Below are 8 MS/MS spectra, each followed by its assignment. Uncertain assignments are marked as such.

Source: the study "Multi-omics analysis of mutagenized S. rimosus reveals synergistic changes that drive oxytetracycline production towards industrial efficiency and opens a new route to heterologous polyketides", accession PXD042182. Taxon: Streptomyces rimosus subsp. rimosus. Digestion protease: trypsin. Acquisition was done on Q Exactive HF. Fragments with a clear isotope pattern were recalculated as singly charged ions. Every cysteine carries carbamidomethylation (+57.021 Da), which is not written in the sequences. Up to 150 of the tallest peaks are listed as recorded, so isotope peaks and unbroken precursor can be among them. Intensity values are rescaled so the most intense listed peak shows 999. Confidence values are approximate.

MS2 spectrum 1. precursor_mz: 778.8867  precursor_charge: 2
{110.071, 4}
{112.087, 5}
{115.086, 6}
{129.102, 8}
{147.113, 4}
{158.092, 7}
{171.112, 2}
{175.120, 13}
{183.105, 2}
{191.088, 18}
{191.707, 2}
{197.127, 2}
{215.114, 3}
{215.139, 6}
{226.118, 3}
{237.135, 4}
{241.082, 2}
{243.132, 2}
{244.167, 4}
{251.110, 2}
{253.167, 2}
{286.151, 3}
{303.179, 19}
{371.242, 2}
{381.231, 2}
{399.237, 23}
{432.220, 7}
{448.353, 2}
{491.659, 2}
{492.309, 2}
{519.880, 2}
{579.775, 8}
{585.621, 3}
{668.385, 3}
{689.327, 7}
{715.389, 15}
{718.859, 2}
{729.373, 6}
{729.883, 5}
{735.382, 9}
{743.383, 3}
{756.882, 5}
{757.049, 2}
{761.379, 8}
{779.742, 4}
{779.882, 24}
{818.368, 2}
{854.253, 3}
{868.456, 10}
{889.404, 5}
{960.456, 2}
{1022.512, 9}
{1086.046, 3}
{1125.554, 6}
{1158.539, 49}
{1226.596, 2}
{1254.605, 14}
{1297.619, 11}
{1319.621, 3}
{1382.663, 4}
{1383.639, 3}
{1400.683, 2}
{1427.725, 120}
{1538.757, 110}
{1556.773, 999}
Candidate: EIRPTAAEQEEAGR
ID confidence: probable, 90%
Competing matches: none
Backbone bonds with an ion: 9 of 13 | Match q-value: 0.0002 | From protein: Acyl-CoA dehydrogenase (acdA1, A0ABY3YTN0)
Identified fragments: 175.120: y1, 303.179: y3, 432.220: y4, 689.327: y6, 818.368: y7, 889.404: y8, 1158.539: y11, 579.775: y11^2+, 1427.725: y13, 243.132: b2, 399.237: b3, 868.456: b8, 1125.554: b10, 1254.605: b11, 1382.663: b13, 158.092: y1-17, 215.114: y2-17, 286.151: y3-17, 1297.619: y12-17, 215.139: a2, 371.242: a3, 1556.773: precursor, 112.087: immonium R-17

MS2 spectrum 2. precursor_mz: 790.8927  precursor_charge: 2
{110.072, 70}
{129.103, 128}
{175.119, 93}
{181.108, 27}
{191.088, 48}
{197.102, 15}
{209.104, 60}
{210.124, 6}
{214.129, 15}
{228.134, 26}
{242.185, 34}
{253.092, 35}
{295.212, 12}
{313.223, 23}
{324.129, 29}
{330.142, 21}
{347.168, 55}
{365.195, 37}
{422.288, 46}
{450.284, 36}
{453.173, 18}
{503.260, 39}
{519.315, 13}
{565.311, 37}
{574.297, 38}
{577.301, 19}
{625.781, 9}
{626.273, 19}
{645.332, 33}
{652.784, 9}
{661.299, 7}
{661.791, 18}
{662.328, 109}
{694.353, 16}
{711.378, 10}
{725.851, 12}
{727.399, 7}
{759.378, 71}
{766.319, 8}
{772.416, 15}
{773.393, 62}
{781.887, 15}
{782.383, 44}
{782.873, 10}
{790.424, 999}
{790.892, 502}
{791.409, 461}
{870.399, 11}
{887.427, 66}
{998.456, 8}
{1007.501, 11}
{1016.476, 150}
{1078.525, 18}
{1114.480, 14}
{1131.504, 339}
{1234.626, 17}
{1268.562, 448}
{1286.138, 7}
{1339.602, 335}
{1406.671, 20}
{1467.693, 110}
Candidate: LKAHDEQNAAGVGDR
ID confidence: secure, 99%
Competing matches: none
Backbone bonds with an ion: 12 of 14 | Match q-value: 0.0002 | From protein: Small ribosomal subunit protein uS17 (rpsQ, A0ABY3Z8W2)
Identified fragments: 175.119: y1, 347.168: y3, 503.260: y5, 574.297: y6, 645.332: y7, 759.378: y8, 887.427: y9, 1016.476: y10, 1131.504: y11, 1268.562: y12, 1339.602: y13, 1467.693: y14, 242.185: b2, 313.223: b3, 450.284: b4, 565.311: b5, 694.353: b6, 1007.501: b9, 1078.525: b10, 1234.626: b12, 1406.671: b14, 330.142: y3-17, 870.399: y9-17, 998.456: y10-18, 1114.480: y11-17, 625.781: y12-18^2+, 626.273: y12-17^2+, 661.299: y13-18^2+, 661.791: y13-17^2+, 295.212: b3-18, 422.288: a4, 781.887: precursor-18^2+, 782.383: precursor-17^2+, 790.892: precursor^2+, 181.108: AH-28 internal, 209.104: AH internal, 228.134: AGV internal, 253.092: HD internal, 324.129: AHD internal, 453.173: AHDE internal, 110.072: immonium H

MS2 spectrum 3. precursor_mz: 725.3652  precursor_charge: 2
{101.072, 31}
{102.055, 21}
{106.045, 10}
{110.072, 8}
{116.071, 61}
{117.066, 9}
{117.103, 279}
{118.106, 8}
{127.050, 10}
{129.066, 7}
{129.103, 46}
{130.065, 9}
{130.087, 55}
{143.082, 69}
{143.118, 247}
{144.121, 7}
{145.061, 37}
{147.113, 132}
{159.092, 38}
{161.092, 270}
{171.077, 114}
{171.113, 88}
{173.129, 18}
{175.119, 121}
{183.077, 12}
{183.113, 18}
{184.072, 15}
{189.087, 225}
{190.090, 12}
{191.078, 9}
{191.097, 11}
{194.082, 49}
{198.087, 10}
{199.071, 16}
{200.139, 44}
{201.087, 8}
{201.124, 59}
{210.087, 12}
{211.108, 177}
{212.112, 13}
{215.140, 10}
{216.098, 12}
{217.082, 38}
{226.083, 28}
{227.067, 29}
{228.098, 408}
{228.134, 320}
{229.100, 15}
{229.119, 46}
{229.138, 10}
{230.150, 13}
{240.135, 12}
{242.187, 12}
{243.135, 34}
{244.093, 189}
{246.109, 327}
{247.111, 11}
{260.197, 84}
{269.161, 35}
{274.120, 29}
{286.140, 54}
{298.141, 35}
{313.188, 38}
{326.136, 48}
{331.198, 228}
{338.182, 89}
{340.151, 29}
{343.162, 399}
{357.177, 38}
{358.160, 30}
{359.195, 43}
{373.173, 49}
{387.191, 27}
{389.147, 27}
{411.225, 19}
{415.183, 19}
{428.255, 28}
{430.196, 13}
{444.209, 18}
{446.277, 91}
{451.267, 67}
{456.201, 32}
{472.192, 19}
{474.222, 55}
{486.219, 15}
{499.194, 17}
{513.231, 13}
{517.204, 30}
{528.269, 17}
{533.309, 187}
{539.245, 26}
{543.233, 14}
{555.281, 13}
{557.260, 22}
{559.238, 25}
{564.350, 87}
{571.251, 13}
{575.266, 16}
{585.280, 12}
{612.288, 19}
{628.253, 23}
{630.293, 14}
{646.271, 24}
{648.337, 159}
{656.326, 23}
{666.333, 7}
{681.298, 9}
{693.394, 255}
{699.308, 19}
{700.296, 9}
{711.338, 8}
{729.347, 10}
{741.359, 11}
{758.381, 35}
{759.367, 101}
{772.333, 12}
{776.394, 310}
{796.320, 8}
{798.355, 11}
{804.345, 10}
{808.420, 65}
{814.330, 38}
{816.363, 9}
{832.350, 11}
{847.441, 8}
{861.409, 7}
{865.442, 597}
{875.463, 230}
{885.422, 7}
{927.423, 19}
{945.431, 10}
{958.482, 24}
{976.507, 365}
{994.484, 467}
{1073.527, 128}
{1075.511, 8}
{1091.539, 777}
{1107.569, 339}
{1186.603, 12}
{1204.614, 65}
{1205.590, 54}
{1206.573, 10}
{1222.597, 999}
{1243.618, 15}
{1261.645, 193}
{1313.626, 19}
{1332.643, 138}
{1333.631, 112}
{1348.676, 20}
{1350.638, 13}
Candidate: TSGIDTVQDSWIK
ID confidence: secure, 99%
Competing matches: none
Backbone bonds with an ion: 12 of 12 | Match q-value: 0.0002 | From protein: DNA protection during starvation protein (dps, A0ABY3YXL0)
Identified fragments: 147.113: y1, 260.197: y2, 446.277: y3, 533.309: y4, 648.337: y5, 776.394: y6, 875.463: y7, 976.507: y8, 1091.539: y9, 1204.614: y10, 1261.645: y11, 1348.676: y12, 189.087: b2, 246.109: b3, 359.195: b4, 474.222: b5, 575.266: b6, 129.103: y1-18, 130.087: y1-17, 242.187: y2-18, 758.381: y6-18, 759.367: y6-17, 1073.527: y9-18, 1186.603: y10-18, 666.333: y12-17^2+, 171.077: b2-18, 228.098: b3-18, 557.260: b6-18, 656.326: b7-18, 161.092: a2, 331.198: a4, 117.066: SG-28 internal, 127.050: SG-18 internal, 143.118: GI-28 internal, 145.061: SG internal, 171.113: GI internal, 173.129: TV-28 internal, 183.113: TV-18 internal, 199.071: DT-18 internal, 200.139: VQ-28 internal, 201.124: TV internal, 216.098: QD-28 internal, 217.082: DT internal, 228.134: VQ internal, 229.119: ID internal, 244.093: QD internal, 274.120: SW internal, 286.140: GID internal, 343.162: VQD internal, 373.173: SGID internal, 389.147: DSW internal, 430.196: VQDS internal, 444.209: DTVQ internal, 517.204: QDSW internal, 101.072: immonium Q, 159.092: immonium W, 144.121: GI-28 internal isotope, 190.090: b2 isotope, 229.100: b3-18 isotope, 229.138: VQ internal isotope, 247.111: b3 isotope

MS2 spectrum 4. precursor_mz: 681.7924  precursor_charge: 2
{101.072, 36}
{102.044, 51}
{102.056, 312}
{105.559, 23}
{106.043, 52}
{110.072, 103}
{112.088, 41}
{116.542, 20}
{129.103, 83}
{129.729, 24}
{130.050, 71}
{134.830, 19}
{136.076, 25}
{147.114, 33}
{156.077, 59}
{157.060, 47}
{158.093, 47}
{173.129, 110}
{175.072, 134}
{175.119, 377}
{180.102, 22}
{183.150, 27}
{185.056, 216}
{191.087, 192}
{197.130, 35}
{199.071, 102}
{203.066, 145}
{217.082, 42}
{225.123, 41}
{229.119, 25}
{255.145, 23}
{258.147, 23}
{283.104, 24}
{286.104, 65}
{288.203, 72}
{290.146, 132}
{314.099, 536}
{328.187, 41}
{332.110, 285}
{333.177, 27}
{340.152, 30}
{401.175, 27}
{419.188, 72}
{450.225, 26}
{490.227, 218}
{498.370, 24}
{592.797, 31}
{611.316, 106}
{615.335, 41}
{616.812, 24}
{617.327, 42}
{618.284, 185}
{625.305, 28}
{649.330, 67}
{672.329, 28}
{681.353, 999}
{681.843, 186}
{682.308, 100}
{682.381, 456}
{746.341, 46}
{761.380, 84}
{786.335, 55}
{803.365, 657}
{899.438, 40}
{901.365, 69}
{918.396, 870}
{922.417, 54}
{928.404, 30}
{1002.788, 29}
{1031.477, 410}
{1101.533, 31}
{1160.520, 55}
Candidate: DSELDGQQAEDR
ID confidence: secure, 99%
Competing matches: none
Backbone bonds with an ion: 10 of 11 | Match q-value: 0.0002 | From protein: Serine hydroxymethyltransferase (glyA1, A0ABY3YXY0)
Identified fragments: 175.119: y1, 290.146: y2, 419.188: y3, 490.227: y4, 618.284: y5, 746.341: y6, 803.365: y7, 918.396: y8, 1031.477: y9, 1160.520: y10, 203.066: b2, 332.110: b3, 158.093: y1-17, 401.175: y3-18, 786.335: y7-17, 901.365: y8-17, 185.056: b2-18, 314.099: b3-18, 175.072: a2, 199.071: SE-18 internal, 217.082: SE internal, 229.119: LD internal, 101.072: immonium Q, 102.056: immonium E, 112.088: immonium R-17

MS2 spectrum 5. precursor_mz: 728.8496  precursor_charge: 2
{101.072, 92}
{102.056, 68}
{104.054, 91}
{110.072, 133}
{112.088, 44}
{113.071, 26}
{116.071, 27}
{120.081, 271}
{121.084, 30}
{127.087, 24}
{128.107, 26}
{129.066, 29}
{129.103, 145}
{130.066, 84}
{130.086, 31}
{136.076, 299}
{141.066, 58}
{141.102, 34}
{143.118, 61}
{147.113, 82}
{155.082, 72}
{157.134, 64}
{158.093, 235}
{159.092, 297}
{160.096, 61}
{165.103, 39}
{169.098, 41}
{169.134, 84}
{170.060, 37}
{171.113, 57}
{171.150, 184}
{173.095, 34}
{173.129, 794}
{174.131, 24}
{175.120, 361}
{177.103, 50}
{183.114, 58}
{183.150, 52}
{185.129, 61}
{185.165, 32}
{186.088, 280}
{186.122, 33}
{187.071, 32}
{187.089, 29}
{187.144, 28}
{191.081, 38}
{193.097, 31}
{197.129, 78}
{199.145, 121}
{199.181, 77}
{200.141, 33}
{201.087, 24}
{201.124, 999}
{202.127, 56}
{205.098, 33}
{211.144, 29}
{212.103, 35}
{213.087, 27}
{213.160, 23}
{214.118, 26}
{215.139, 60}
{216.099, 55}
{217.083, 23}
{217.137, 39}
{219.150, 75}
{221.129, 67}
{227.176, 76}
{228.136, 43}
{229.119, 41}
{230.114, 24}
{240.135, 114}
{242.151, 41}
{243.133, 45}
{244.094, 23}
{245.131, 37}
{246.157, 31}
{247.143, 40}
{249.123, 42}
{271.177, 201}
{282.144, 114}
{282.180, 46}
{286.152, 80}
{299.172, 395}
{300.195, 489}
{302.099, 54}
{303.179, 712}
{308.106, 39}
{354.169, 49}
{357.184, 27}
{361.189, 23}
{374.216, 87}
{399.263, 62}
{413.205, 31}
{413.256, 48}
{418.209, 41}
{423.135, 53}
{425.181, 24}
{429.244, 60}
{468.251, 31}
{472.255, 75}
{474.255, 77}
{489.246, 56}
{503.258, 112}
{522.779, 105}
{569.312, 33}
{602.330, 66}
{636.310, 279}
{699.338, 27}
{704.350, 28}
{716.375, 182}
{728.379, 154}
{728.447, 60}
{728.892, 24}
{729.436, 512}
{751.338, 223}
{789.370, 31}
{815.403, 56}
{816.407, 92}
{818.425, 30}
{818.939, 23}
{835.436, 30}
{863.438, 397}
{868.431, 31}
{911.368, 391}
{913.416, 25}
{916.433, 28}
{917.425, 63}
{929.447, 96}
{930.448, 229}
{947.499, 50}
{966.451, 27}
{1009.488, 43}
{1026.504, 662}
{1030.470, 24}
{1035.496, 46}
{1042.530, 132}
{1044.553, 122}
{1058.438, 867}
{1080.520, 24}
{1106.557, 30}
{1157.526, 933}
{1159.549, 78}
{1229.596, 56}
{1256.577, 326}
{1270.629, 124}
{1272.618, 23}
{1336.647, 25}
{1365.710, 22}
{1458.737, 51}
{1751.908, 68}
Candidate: TVVVFCDFADQR
ID confidence: secure, 99%
Competing matches: none
Backbone bonds with an ion: 10 of 11 | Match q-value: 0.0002 | From protein: Prolyl oligopeptidase family protein (SRIMR7_07140, A0ABY3YV50)
Identified fragments: 175.120: y1, 303.179: y2, 418.209: y3, 489.246: y4, 636.310: y5, 751.338: y6, 911.368: y7, 1058.438: y8, 1157.526: y9, 1256.577: y10, 201.124: b2, 300.195: b3, 399.263: b4, 158.093: y1-17, 286.152: y2-17, 183.114: b2-18, 282.180: b3-18, 173.129: a2, 171.150: VV-28 internal, 187.071: AD internal, 199.145: VV internal, 216.099: DQ-28 internal, 219.150: VF-28 internal, 244.094: DQ internal, 247.143: VF internal, 308.106: FC internal, 423.135: FCD internal, 101.072: immonium Q, 112.088: immonium R-17, 120.081: immonium F, 121.084: immonium F isotope, 174.131: a2 isotope, 202.127: b2 isotope

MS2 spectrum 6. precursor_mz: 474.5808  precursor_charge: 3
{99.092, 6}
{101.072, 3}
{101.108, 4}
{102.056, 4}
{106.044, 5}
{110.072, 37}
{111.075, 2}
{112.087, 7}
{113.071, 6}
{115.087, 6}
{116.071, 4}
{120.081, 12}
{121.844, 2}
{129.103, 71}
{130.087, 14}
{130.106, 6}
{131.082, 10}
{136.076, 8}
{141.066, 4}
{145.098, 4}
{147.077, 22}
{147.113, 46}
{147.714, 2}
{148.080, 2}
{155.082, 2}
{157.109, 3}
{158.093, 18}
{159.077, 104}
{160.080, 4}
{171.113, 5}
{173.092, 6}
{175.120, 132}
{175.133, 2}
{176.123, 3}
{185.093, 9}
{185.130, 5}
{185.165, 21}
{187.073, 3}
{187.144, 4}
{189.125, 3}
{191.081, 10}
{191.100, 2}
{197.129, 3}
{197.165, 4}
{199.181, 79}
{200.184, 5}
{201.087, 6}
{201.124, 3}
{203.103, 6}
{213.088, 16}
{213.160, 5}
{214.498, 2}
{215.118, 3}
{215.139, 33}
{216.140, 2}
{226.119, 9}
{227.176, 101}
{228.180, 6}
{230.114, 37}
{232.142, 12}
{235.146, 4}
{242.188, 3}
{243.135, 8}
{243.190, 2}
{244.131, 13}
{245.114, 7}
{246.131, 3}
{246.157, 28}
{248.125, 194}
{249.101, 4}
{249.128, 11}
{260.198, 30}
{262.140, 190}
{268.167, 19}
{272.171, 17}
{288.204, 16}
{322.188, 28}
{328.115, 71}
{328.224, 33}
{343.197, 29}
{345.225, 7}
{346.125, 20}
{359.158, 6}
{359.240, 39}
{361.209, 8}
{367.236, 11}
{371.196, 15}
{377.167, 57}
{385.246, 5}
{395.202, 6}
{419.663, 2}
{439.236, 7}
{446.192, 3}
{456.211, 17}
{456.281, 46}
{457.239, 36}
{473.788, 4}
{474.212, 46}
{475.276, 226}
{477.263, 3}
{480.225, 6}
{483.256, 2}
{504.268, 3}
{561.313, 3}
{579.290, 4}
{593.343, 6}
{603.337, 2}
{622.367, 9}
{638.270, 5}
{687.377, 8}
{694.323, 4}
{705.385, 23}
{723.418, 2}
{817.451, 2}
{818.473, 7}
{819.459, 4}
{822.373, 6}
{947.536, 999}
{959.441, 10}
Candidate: LVLHHQDAADFR
ID confidence: uncertain, 60%
Competing matches: none
Identified fragments: 175.120: y1, 322.188: y2, 579.290: y5, 694.323: y6, 822.373: y7, 959.441: y8, 480.225: y8^2+, 213.160: b2, 157.109: y1-18, 158.093: y1-17, 185.165: a2, 101.072: immonium Q, 110.072: immonium H, 112.087: immonium R-17, 120.081: immonium F, 111.075: immonium H isotope, 176.123: y1 isotope

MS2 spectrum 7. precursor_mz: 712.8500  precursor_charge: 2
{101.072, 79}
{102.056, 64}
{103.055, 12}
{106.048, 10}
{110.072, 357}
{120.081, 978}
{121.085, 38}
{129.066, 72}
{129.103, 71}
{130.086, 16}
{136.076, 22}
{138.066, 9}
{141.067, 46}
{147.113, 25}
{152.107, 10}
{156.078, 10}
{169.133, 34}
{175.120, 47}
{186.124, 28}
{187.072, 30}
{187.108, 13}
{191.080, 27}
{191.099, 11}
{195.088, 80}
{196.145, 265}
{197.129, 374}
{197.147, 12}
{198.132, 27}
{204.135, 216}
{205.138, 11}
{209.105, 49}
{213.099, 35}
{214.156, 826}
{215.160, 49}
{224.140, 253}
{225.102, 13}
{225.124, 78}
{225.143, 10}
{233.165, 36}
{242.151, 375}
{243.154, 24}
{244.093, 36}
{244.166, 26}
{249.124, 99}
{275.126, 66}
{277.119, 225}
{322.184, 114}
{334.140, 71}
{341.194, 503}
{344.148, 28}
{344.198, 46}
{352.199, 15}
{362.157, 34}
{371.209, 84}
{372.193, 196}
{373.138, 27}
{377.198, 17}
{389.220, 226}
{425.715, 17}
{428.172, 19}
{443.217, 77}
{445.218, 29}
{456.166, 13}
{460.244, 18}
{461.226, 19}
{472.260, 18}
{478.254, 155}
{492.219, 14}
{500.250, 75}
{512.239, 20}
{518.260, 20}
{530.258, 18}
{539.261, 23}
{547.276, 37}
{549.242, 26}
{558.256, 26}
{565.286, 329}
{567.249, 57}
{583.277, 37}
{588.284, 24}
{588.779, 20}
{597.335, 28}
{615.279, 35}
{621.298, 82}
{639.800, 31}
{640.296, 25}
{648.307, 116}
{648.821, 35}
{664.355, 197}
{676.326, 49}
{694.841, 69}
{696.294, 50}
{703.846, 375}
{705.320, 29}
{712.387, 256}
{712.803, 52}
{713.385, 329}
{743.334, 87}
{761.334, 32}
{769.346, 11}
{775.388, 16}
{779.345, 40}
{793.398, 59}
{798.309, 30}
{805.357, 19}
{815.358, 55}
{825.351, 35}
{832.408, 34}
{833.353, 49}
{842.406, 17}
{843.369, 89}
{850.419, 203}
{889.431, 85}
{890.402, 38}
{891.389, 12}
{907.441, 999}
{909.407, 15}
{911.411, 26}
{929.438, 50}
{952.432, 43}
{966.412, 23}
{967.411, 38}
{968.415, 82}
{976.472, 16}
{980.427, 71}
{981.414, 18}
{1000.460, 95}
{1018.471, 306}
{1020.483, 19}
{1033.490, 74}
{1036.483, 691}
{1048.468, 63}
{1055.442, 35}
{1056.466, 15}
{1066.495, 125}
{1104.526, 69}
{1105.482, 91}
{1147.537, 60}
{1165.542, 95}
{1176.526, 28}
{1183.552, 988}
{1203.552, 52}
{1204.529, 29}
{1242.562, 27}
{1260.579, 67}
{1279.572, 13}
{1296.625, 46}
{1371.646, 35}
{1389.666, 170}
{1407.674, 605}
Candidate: QLFEGGEVSHHGK
ID confidence: secure, 99%
Competing matches: none
Backbone bonds with an ion: 12 of 12 | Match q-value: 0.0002 | From protein: F420-dependent glucose-6-phosphate dehydrogenase (fgd4, A0ABY3YWL5)
Identified fragments: 147.113: y1, 204.135: y2, 341.194: y3, 478.254: y4, 565.286: y5, 664.355: y6, 793.398: y7, 850.419: y8, 425.715: y8^2+, 907.441: y9, 1036.483: y10, 1183.552: y11, 648.821: y12^2+, 242.151: b2, 389.220: b3, 518.260: b4, 639.800: b12^2+, 129.103: y1-18, 130.086: y1-17, 186.124: y2-18, 187.108: y2-17, 460.244: y4-18, 461.226: y4-17, 547.276: y5-18, 775.388: y7-18, 832.408: y8-18, 889.431: y9-18, 445.218: y9-18^2+, 1018.471: y10-18, 1165.542: y11-18, 583.277: y11-18^2+, 224.140: b2-18, 225.124: b2-17, 371.209: b3-18, 372.193: b3-17, 500.250: b4-18, 558.256: b5-17, 615.279: b6-17, 743.334: b7-18, 842.406: b8-18, 929.438: b9-18, 1066.495: b10-18, 1203.552: b11-18, 1260.579: b12-18, 101.072: a1, 214.156: a2, 703.846: precursor-18^2+, 187.072: EG internal, 195.088: HG internal, 244.093: EGG internal, 249.124: FE-28 internal, 275.126: HH internal, 277.119: FE internal, 334.140: FEG internal, 344.148: SHH-18 internal, 362.157: SHH internal, 373.138: EGGE internal, 102.056: immonium E, 110.072: immonium H, 120.081: immonium F, 121.085: immonium F isotope, 205.138: y2 isotope, 215.160: a2 isotope, 225.143: b2-18 isotope, 243.154: b2 isotope

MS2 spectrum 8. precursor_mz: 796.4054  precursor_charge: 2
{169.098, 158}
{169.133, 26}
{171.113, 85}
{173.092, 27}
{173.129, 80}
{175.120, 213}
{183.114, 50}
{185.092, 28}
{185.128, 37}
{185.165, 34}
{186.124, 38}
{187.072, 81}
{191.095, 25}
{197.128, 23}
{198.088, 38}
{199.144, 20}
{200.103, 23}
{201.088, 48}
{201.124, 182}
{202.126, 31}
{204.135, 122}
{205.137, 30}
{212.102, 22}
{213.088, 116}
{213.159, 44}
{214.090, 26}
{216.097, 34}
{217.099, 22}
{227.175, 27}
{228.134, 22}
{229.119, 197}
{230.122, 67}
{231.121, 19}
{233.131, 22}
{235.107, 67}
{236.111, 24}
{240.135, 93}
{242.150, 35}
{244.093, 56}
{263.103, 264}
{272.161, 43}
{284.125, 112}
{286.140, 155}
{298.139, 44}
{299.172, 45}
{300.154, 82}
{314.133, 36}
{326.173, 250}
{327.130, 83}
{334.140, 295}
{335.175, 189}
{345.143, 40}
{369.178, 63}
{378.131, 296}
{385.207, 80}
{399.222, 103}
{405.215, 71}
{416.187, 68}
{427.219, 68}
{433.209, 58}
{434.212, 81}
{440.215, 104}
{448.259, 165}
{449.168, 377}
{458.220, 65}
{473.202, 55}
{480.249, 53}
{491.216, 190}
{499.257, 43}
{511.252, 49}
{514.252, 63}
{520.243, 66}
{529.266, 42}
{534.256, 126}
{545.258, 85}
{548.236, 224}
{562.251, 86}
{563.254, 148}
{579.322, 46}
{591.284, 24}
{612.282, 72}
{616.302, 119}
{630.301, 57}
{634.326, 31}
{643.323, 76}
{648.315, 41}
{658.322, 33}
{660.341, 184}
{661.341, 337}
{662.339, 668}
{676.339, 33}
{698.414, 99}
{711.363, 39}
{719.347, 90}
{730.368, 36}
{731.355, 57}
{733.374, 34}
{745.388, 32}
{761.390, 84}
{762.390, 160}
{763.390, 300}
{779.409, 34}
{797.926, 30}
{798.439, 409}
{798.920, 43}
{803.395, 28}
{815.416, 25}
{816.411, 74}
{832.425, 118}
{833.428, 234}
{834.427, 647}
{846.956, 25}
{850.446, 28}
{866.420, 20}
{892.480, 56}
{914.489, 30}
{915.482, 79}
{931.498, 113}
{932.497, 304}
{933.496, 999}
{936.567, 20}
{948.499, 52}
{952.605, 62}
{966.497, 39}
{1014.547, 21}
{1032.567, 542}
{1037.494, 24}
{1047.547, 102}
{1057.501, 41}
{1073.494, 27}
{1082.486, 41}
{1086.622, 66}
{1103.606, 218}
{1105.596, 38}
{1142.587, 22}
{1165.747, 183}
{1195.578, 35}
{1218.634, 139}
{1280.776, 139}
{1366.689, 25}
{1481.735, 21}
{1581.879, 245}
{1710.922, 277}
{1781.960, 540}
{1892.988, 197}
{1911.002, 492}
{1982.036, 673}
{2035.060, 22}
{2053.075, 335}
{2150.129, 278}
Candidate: LDFDAVVATPDLMGK
ID confidence: probable, 90%
Competing matches: none
Backbone bonds with an ion: 10 of 14 | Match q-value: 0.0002 | From protein: Large ribosomal subunit protein uL1 (rplA, A0ABY3Z420)
Identified fragments: 204.135: y2, 335.175: y3, 448.259: y4, 660.341: y6, 761.390: y7, 832.425: y8, 931.498: y9, 229.119: b2, 491.216: b4, 562.251: b5, 186.124: y2-18, 731.355: y14-17^2+, 473.202: b4-18, 201.124: a2, 534.256: a5, 202.126: a2 isotope, 205.137: y2 isotope, 230.122: b2 isotope